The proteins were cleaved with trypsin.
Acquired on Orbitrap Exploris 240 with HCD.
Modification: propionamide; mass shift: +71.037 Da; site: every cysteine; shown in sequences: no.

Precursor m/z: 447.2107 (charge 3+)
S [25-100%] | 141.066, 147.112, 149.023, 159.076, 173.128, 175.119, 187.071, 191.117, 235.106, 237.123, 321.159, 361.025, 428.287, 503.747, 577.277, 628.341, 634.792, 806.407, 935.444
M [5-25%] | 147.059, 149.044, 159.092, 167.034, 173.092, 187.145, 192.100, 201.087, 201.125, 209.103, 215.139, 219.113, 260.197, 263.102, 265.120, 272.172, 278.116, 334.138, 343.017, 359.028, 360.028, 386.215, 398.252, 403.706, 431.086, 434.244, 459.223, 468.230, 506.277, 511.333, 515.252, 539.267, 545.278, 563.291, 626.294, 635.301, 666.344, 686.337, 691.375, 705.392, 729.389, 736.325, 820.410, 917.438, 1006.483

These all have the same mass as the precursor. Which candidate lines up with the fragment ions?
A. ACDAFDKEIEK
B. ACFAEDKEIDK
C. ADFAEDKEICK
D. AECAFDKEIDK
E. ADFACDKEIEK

C, ADFAEDKEICK.

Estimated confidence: confident
Peak identities: 147.112 = y1, 159.076 = a2, 187.071 = b2, 321.159 = y2, 334.138 = b3, 403.706 = y6++, 434.244 = y3, 459.223 = y7-H2O++, 468.230 = y7++, 503.747 = y8++, 545.278 = y4-H2O, 563.291 = y4, 577.277 = y9++, 634.792 = y10++, 691.375 = y5, 806.407 = y6, 917.438 = y7-H2O, 935.444 = y7, 1006.483 = y8